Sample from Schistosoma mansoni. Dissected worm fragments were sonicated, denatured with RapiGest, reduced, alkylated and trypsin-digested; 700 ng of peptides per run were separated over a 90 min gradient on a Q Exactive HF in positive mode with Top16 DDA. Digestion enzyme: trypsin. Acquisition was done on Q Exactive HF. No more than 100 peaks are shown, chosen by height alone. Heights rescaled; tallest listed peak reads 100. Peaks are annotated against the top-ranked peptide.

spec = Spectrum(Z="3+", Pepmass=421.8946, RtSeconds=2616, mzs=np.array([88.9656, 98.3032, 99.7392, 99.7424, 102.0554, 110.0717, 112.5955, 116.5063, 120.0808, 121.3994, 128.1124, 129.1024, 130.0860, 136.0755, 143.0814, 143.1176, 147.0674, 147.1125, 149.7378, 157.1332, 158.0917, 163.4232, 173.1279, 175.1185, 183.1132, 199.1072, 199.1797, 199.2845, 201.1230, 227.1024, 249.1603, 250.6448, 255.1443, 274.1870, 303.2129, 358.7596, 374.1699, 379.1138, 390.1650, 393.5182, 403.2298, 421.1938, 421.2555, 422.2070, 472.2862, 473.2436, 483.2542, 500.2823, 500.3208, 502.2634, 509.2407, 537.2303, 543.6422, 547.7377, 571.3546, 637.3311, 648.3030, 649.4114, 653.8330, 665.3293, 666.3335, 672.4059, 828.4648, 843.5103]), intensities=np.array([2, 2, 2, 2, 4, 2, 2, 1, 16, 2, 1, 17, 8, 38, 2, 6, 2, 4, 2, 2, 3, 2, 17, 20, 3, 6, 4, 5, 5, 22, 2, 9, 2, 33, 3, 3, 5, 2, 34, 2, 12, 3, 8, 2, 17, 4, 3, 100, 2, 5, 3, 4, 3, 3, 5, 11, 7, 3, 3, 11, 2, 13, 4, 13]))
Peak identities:
- y1, 175.1185
- y2, 274.1870
- y3, 403.2298
- y4, 500.2823
- y4++, 250.6448
- b4, 502.2634
- b5, 665.3293
- y1-NH3, 158.0917
- y4-NH3, 483.2542
- b5-NH3, 648.3030
- a5, 637.3311
- PE-CO internal, 199.1072
- PE internal, 227.1024
- FPE internal, 374.1699
- PEY internal, 390.1650
- FPEY internal, 537.2303
- immonium E, 102.0554
- immonium F, 120.0808
- immonium Y, 136.0755
- b5 isotope, 666.3335
First choice: KFPEYVPEVR (prob. 0.99)
Intensity explained: 64% | Cleavages seen: 6 of 9 | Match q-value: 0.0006 | Protein: Glycerol-3-phosphate dehydrogenase [NAD(+)] (C4Q5J8) | Species: Schistosoma mansoni | Neutral mass: 1262.662 Da | Stretches of unproven order: K1-E4